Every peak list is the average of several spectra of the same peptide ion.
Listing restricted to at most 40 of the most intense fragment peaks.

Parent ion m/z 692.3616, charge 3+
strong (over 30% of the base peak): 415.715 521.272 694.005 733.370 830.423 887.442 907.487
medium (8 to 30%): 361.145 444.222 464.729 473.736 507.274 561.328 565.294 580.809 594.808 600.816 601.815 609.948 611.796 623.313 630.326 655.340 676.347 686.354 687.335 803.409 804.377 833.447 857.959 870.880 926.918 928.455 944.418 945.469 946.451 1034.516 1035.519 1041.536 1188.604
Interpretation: TC[+57.0215]VLRPSNLFGPGDSSLVR, 99%
Bonds covered: 10 of 18
Stretches of unproven order: T1-C2, L4-R5, P6-N8, S15-R19
Annotation: {"361.145": "b3", "415.715": "y8²⁺", "444.222": "y9²⁺", "464.729": "b8²⁺", "521.272": "b9²⁺", "561.328": "y5", "565.294": "y11-H2O²⁺", "594.808": "b10²⁺", "623.313": "b11²⁺", "630.326": "b5", "676.347": "y6", "686.354": "p-H2O³⁺", "733.370": "y7", "830.423": "y8", "857.959": "y16²⁺", "887.442": "y9", "907.487": "y17²⁺", "928.455": "b8", "1034.516": "y10", "1035.519": "y10 isotope", "1041.536": "b9", "1188.604": "b10"}

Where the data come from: Sample species: Zea mays. MS2 fragmentation method: CID.